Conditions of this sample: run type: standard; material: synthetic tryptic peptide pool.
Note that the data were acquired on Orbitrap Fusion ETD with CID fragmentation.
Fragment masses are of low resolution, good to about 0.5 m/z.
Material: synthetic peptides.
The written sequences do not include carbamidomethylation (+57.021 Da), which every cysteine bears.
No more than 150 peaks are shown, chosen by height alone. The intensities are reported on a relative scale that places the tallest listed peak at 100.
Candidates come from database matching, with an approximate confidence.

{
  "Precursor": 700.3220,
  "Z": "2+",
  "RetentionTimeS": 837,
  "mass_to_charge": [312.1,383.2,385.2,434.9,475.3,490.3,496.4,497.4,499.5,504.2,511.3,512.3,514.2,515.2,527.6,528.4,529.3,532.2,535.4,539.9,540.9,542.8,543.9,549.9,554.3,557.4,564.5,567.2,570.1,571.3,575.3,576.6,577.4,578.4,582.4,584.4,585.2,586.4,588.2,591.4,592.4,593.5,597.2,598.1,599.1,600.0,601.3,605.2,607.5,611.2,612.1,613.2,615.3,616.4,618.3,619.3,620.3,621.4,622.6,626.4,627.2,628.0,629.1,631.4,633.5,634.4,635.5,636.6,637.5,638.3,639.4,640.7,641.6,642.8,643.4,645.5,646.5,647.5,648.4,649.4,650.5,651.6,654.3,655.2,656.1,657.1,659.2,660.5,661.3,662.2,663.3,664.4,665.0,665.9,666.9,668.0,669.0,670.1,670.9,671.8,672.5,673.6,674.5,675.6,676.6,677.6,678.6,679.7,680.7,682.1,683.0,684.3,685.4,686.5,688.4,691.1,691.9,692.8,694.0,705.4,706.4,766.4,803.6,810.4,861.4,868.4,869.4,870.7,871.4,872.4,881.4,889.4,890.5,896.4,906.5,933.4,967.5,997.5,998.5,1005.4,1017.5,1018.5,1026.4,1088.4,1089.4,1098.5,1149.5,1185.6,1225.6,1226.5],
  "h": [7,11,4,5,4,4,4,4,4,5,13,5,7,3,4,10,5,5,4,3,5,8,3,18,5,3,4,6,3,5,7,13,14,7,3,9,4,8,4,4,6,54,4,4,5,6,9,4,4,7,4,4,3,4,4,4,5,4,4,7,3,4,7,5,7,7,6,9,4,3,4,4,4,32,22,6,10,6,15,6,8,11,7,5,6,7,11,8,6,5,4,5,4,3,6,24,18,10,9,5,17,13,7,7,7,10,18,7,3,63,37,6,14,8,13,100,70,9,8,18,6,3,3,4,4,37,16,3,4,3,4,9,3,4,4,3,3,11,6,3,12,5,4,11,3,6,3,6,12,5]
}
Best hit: DVSTEYGHQAHR
Probability: 0.99
Modifications: none | Mass error: +1.3 ppm | Matched intensity: 35% | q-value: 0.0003 | Specificity: one end was not made by the enzyme
Fragment ions:
m/z 691.1: parent-H2O^2+
m/z 593.5: y(10)^2+
m/z 868.4: y(7)
m/z 642.8: y(11)^2+
m/z 705.4: y(6)
m/z 549.9: y(9)^2+
m/z 869.4: y(7) 13C
m/z 648.4: y(5)
m/z 511.3: y(4)
m/z 688.4: y(6)-NH3
m/z 1017.5: b(9)
m/z 1225.6: b(11)
m/z 383.2: y(3)
m/z 1088.4: b(10)
m/z 997.5: y(8)
m/z 584.4: y(10)-H2O^2+
m/z 889.4: b(8)
m/z 312.1: y(2)
m/z 514.2: b(5)-H2O
m/z 706.4: y(6) 13C
m/z 1098.5: y(9)
m/z 1185.6: y(10)
m/z 998.5: y(8) 13C
m/z 649.4: y(5) 13C
m/z 532.2: b(5)
m/z 504.2: a(5)
m/z 1018.5: b(9) 13C
m/z 1226.5: b(11) 13C
m/z 512.3: y(4) 13C
m/z 385.2: b(4)-H2O
m/z 871.4: b(8)-H2O
m/z 1089.4: b(10) 13C
m/z 890.5: b(8) 13C